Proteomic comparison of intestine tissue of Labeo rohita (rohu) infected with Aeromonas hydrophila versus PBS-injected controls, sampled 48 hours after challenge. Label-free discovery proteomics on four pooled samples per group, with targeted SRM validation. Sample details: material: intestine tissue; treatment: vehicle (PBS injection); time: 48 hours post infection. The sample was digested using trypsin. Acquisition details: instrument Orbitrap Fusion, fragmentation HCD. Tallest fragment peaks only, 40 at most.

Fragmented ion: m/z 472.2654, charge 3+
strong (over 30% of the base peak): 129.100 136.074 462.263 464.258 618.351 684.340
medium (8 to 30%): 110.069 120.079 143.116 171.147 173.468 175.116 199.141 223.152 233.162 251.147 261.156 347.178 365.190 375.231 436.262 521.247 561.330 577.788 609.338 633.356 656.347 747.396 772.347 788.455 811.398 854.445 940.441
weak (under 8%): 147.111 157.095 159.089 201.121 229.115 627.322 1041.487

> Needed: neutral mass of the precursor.
1413.774 Da, calculated as (m/z − 1.00728) × 3.

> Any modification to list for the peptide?
Negative.

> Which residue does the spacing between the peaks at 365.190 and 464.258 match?
Gap of 99.068 observed, consistent with residue mass 99.068 for valine (V).

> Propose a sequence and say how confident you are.
- HINVYGIGVSTVR | high, 99%

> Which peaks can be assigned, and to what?
110.069 = imm(H); 129.100 = int(GV-CO); 136.074 = imm(Y); 157.095 = int(GV); 175.116 = y1; 201.121 = int(TV); 223.152 = a2; 251.147 = b2; 347.178 = b3-H2O; 365.190 = b3; 375.231 = y3; 436.262 = a4; 462.263 = y4; 464.258 = b4; 561.330 = y5; 618.351 = y6; 627.322 = b5; 656.347 = a6; 684.340 = b6; 788.455 = y8; 854.445 = b8

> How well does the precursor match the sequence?
Calculated m/z: 472.2649; error: +1.1 ppm.

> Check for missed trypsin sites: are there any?
Zero missed sites.